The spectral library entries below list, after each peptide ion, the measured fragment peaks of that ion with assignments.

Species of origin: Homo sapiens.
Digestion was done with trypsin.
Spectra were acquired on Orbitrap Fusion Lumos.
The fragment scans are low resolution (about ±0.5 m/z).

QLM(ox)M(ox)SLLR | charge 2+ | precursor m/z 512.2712
129.0=75 130.1=40 136.0=89
147.1=32 155.0=34 157.0=28(y1-H2O)
158.0=21 158.9=29 171.0=20
173.0=27 175.0=100(y1) 175.9=30
183.0=46 185.0=30 186.1=22
187.1=28 196.1=35 197.0=52
201.1=27 213.0=22 214.1=33(a2)
215.0=21 226.0=23 240.0=24
249.0=23 258.1=20 272.1=20
288.1=34(y2) 289.1=21 297.9=41
308.0=21 314.1=23 328.0=21
337.2=21 354.2=24 367.2=24
372.0=42(b3-NH3) 392.4=22 396.1=21
401.1=28(y3) 405.5=24 412.9=22
424.8=23 439.8=73 459.0=25
467.4=22 470.2=27(y4-H2O) 471.4=85
477.1=30 479.9=27 482.8=24
488.2=34(y4) 494.1=23 495.0=38
503.3=25(prec-H2O++) 571.2=29 572.2=22
581.1=31 588.1=21 635.3=23(y5)
654.2=35 718.2=45(b6-H2O) 782.3=21(y6)
1018.3=28
Reliability: secure